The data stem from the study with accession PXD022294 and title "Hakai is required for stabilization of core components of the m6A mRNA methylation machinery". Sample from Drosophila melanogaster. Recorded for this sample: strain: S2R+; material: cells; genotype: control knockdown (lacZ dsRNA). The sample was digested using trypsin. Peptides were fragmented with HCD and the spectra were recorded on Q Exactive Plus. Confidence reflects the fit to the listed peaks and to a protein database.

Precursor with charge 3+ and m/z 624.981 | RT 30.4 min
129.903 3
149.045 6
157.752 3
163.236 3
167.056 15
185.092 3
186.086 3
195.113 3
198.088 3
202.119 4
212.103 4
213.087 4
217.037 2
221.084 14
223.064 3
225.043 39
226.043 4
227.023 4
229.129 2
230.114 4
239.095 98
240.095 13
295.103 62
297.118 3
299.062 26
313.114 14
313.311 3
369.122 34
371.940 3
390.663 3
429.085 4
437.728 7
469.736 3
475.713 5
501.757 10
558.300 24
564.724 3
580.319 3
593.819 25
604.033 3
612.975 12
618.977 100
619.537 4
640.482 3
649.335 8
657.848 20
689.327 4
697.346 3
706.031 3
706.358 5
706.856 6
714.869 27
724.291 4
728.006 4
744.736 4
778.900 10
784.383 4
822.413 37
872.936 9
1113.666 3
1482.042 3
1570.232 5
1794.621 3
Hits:
* QTSQNQALQSQSRPSGR - near certain, 99%
Elemental formula: C73H125N29O29 | Explained intensity: 40% | Backbone bonds with an ion: 9 of 16 | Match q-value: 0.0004 | Species: Drosophila melanogaster | Order not shown by the fragments: S10-R17
Peak identities: y8^2 at 437.728, y9^2 at 501.757, y10^2 at 558.300, y11^2 at 593.819, y12^2 at 657.848, y13^2 at 714.869, y14^2 at 778.900, y15^2 at 822.413, y16^2 at 872.936, b2 at 230.114, y12-17^2 at 649.335, y13-17^2 at 706.358, b2-18 at 212.103, b2-17 at 213.087, a2 at 202.119, p-18^3 at 618.977, y13-17^2 M+1 at 706.856